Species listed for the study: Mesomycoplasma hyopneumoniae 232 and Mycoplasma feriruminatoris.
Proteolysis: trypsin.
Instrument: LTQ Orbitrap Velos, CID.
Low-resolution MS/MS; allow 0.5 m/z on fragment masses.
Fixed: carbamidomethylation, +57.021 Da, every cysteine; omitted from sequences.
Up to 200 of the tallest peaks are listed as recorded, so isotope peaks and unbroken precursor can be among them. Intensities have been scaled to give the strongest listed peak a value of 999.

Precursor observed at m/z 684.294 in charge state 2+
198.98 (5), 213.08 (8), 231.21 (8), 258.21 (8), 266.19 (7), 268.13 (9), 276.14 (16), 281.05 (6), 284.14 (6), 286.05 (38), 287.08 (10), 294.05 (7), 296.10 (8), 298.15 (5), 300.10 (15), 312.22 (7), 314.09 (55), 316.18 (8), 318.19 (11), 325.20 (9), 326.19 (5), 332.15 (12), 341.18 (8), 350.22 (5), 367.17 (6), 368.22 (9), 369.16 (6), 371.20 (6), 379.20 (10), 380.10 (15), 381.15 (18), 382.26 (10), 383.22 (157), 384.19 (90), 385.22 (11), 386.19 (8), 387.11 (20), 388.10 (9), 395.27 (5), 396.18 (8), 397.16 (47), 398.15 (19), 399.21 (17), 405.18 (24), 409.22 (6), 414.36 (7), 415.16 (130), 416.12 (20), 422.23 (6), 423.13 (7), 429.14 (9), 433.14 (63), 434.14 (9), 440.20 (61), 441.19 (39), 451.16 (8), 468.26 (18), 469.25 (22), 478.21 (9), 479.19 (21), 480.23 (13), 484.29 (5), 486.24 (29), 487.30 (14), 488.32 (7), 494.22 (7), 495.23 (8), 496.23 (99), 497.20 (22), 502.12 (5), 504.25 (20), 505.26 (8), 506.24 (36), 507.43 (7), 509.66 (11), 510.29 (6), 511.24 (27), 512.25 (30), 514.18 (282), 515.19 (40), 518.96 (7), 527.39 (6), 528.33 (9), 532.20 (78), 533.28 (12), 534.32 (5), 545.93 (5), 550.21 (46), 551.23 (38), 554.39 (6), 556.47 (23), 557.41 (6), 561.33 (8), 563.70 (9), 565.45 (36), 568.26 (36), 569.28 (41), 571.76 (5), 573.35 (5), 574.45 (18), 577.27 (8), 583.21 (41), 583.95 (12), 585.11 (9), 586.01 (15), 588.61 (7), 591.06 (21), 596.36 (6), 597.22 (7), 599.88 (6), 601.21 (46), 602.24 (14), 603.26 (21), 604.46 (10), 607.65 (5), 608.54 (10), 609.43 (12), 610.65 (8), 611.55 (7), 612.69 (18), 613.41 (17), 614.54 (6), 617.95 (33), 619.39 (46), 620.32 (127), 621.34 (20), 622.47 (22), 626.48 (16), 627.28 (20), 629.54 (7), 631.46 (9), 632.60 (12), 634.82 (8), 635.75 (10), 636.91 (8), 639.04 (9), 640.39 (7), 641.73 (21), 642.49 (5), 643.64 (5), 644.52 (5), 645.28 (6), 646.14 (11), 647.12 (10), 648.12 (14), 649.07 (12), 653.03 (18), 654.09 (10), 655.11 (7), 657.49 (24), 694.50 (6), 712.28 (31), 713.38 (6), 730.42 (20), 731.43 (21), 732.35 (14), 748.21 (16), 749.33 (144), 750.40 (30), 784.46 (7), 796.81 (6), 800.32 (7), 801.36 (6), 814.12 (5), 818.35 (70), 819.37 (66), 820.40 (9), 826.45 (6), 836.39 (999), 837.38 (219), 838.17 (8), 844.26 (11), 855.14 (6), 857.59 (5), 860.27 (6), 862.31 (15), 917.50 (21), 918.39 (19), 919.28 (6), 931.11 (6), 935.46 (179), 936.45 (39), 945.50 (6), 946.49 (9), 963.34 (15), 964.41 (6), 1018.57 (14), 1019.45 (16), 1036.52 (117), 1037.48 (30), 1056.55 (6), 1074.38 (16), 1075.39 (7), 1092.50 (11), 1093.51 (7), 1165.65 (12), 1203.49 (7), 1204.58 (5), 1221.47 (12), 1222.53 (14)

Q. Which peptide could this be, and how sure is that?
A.
  DSETVSENTEEK (prob. 0.99)

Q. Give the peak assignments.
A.
314.09 → b3-H2O
387.11 → y3-H2O
415.16 → b4-H2O
433.14 → b4
434.14 → b4+i
506.24 → y4
507.43 → y4+i
514.18 → b5-H2O
532.20 → b5
533.28 → b5+i
601.21 → b6-H2O
602.24 → b6-H2O+i
603.26 → y5-NH3
604.46 → y5-NH3+i
619.39 → b6
620.32 → y5
621.34 → y5+i
731.43 → y6-H2O
749.33 → y6
750.40 → y6+i
818.35 → y7-H2O
836.39 → y7
837.38 → y7+i
917.50 → y8-H2O
935.46 → y8
936.45 → y8+i
1036.52 → y9
1037.48 → y9+i

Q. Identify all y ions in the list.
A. y4, y5, y6, y7, y8 and y9.